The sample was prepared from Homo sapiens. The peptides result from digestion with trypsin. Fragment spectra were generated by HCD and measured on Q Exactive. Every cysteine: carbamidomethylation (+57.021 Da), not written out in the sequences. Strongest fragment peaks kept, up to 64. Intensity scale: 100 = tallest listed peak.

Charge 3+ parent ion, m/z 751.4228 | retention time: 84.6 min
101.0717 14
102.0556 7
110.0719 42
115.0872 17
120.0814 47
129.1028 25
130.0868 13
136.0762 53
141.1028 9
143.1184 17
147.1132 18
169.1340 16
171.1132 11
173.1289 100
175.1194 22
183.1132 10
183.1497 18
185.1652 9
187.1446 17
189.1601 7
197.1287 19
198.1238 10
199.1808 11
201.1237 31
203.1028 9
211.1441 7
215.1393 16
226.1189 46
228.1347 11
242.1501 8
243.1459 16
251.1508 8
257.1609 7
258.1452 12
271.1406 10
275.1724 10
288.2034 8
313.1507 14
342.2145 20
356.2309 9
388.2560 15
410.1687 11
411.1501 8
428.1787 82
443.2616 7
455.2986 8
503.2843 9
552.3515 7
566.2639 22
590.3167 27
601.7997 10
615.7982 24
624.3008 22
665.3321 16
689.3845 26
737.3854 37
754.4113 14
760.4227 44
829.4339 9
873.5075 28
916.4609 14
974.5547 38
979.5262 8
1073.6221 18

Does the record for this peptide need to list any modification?
Yes, specifically a diglycine remnant of ubiquitin on K10.

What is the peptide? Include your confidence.
SLPQSDPVLK[+114.0429]VTLAVSDLQK, 99%

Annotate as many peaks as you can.
101.0717 immonium Q; 129.1028 y1-H2O+; 130.0868 y1-NH3+; 147.1132 y1+; 173.1289 a2+; 183.1132 b2-H2O+; 201.1237 b2+; 257.1609 y2-H2O+; 258.1452 y2-NH3+; 275.1724 y2+; 313.1507 internal-PQS; 388.2560 y3+; 428.1787 internal-PQSD; 443.2616 internal-K[+114.0429]VT; 455.2986 internal-VLK[+114.0429]; 503.2843 y4+; 552.3515 internal-PVLK[+114.0429]; 590.3167 y5+; 624.3008 internal-PQSDPV; 689.3845 y6+; 760.4227 y7+; 873.5075 y8+; 974.5547 y9+; 1073.6221 y10+

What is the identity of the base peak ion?
m/z 173.1289 is assigned as a2+, that is, the first 2 residues (SL), charge 1+, minus CO.